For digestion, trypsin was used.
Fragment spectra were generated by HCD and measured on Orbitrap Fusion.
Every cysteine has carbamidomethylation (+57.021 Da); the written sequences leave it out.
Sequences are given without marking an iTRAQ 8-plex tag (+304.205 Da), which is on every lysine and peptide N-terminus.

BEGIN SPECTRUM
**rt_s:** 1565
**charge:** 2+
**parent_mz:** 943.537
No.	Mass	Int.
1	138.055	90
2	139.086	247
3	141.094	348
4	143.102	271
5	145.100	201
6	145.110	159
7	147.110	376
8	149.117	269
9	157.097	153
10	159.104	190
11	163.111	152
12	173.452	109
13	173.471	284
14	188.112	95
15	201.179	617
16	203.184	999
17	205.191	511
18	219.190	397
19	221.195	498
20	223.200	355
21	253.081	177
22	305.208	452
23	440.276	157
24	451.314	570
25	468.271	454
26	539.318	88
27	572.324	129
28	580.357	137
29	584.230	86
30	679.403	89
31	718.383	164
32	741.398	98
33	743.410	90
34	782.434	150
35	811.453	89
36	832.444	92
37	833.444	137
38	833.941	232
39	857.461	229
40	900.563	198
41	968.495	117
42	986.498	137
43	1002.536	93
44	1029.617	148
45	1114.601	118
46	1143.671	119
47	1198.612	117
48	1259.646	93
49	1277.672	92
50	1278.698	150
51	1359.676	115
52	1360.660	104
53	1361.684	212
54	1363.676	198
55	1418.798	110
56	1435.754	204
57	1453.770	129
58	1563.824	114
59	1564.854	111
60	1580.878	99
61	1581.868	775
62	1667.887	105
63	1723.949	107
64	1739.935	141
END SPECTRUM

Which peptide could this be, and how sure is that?
YKENYEK, very strong, 99%

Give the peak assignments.
cleaved tag 305.208, a1 440.276, y1 451.314, b1 468.271, b4^2 572.324, y2 580.357, b6^2 718.383, y3 743.410, y4 857.461, b2 900.563, y5-H2O 968.495, y5 986.498, b3 1029.617, b4 1143.671, y6 1418.798, b6 1435.754

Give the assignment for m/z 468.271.
m/z: 468.271 | Ion: b1 | Description: the first residue (Y), charge 1+

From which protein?
Nebulin isoform 3 (A0A481BBQ7), residues 382 to 388 (other genes whose proteins hold it: 20).